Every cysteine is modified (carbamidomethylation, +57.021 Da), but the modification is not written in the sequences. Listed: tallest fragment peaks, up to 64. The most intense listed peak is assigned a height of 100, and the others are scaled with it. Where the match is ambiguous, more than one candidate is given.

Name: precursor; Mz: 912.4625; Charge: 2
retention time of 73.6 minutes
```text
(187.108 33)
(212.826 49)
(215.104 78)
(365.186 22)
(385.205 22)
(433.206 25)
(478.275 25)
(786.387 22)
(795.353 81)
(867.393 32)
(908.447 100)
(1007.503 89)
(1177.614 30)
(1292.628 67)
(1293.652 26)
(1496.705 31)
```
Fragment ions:
| m/z | ion |
|---|---|
| 908.447 | y8 |
| 1007.503 | y9 |
| 795.353 | y7 |
| 215.104 | b2 |
| 1292.628 | y12 |
| 187.108 | a2 |
| 1496.705 | y14 |
| 1177.614 | y11 |
| 478.275 | y4 |
| 433.206 | internal IGFD |
| 385.205 | b4 |
| 365.186 | y3 |
Interpretation: DVIGFDGLVISDDISMK, confident, 99%
Formula: C80H130N18O28S | Monoisotopic mass: 1822.9023 Da | Error: +4.5 ppm | Bond coverage: 10 of 16 | From protein: beta-N-acetylhexosaminidase (BruAb1_0891, Q57DM8) | Position in protein: 244-260 | Measured neutral mass: 1822.910 Da

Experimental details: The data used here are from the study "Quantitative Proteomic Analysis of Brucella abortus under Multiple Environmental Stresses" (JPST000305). Organism of origin: Brucella abortus. Experimental condition: strain: 104-M; material: cells. Protease for the digest: trypsin. For these measurements the instrument was Q Exactive.